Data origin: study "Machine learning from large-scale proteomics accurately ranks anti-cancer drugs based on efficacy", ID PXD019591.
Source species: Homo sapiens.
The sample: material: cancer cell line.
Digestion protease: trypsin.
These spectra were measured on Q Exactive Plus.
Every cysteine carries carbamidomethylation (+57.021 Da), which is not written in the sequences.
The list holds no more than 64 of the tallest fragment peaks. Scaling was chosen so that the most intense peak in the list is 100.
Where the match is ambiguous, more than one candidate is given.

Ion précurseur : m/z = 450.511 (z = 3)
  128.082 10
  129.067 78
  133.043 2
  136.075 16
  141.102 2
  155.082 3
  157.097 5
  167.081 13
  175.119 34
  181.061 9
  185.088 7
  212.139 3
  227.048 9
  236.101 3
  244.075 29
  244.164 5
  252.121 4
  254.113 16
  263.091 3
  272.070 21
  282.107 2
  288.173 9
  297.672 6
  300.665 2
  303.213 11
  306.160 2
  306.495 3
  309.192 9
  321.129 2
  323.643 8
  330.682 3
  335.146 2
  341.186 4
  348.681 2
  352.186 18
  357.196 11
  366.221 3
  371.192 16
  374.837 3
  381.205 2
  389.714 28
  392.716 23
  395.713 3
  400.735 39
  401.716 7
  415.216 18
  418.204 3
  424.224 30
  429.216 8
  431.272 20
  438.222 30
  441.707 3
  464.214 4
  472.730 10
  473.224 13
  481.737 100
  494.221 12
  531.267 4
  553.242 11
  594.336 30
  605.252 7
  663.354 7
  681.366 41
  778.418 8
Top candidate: ECDS(+79.97)PSYQKR
Probability correct: 0.99
Lower-ranked matches: nothing close
Intensity explained: 43%
Backbone bonds with an ion: 6 of 9
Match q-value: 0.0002
Residues the ladder does not order: E1-S4
Peaks accounted for: 175.119: y1, 303.213: y2, 431.272: y3, 594.336: y4, 297.672: y4++, 681.366: y5, 341.186: y5++, 778.418: y6, 389.714: y6++, 663.354: y5-H2O, 381.205: y6-NH3++, 424.224: y7-H3PO4++, 464.214: y7-H2O++, 481.737: y8-H3PO4++, 272.070: b2-H2O, 133.043: C(cam) immonium, 136.075: Y immonium